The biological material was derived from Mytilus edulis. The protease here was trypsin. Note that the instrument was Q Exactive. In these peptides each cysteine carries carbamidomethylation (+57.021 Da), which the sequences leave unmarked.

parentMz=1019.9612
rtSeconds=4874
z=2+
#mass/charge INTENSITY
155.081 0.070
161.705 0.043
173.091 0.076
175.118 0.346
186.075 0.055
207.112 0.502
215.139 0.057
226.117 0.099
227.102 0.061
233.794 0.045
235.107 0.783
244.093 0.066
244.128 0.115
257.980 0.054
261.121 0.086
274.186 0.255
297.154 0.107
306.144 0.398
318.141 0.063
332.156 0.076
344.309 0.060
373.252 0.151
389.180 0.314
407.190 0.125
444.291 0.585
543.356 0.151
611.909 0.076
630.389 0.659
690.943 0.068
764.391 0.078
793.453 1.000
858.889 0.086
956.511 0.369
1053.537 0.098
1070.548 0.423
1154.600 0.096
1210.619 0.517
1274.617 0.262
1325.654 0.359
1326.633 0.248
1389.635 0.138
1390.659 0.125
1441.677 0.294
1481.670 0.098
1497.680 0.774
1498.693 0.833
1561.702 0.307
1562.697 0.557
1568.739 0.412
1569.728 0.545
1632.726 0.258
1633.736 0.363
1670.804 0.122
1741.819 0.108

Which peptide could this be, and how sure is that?
1. YAATAGDDGM[+15.9949]NYYSVAVVR: very high

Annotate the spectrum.
175.118 (y1) | 274.186 (y2) | 373.252 (y3) | 444.291 (y4) | 543.356 (y5) | 630.389 (y6) | 793.453 (y7) | 956.511 (y8) | 1070.548 (y9) | 1274.617 (y11) | 1389.635 (y12) | 1561.702 (y14) | 1632.726 (y15) | 235.107 (b2) | 306.144 (b3) | 407.190 (b4) | 1053.537 (y9-NH3) | 1210.619 (y11-CH4SO) | 1497.680 (y14-CH4SO) | 389.180 (b4-H2O) | 207.112 (a2) | 155.081 (int AT-H2O) | 173.091 (int AT) | 226.117 (int AAT-H2O) | 244.093 (int AGD) | 244.128 (int AAT) | 1498.693 (y14-CH4SO 13C) | 1562.697 (y14 13C) | 1633.736 (y15 13C)

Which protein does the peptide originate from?
MFI2 (MEDL_31881, A0A8S3SAT8), residues 9 to 27.

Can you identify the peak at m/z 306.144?
Assignment for m/z 306.144: b3, i.e. the first 3 residues (YAA), charge 1+.